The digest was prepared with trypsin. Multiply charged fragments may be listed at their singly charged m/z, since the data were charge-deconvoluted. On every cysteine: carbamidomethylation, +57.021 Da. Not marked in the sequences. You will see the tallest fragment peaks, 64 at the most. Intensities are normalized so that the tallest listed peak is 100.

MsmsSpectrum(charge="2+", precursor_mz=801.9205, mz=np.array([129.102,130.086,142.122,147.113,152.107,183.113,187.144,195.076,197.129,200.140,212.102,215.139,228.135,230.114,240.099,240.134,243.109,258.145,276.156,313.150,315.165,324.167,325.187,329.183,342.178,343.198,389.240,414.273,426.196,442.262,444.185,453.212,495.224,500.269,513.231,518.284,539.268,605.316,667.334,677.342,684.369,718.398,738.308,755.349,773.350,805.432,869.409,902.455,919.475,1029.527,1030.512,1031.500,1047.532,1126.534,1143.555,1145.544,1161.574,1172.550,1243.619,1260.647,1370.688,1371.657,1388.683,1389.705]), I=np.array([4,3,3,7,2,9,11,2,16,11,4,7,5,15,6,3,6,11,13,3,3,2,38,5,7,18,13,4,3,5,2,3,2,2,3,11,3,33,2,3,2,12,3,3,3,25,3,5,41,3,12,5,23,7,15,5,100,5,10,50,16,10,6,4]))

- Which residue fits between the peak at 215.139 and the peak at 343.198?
  The interval measures 128.059 and matches glutamine (Q), residue mass 128.059.

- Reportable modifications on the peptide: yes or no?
  Negative.

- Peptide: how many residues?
  A total of 14 residues.

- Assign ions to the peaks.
  147.113	y1 +K
276.156	y2 +E
389.240	y3 +I
518.284	y4 +E
605.316	y5 +S
718.398	y6 +L
805.432	y7 +S
919.475	y8 +N
1047.532	y9 +Q
1161.574	y10 +N
1260.647	y11 +V
215.139	b2 +LT
343.198	b3 +Q
442.262	b4 +V
684.369	b6 +NQ
129.102	y1-H2O
130.086	y1-NH3
258.145	y2-H2O
500.269	y4-H2O
902.455	y8-NH3
1029.527	y9-H2O
1030.512	y9-NH3
1243.619	y11-NH3
1370.688	y12-H2O
197.129	b2-H2O
325.187	b3-H2O
187.144	a2
414.273	a4
200.140	int(QV-CO)
212.102	int(TQ-H2O)
228.135	int(QV)
230.114	int(TQ)
243.109	int(NQ)
315.165	int(NSL)
329.183	int(TQV)
342.178	int(QVN)
444.185	int(NQNS)

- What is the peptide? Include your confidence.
  LTQVNQNSLSEIEK
Confidence: almost certain

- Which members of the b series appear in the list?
  b2, b3, b4 and b6.

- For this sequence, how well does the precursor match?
  The deviation from the calculated m/z of 801.9203 is +0.2 ppm.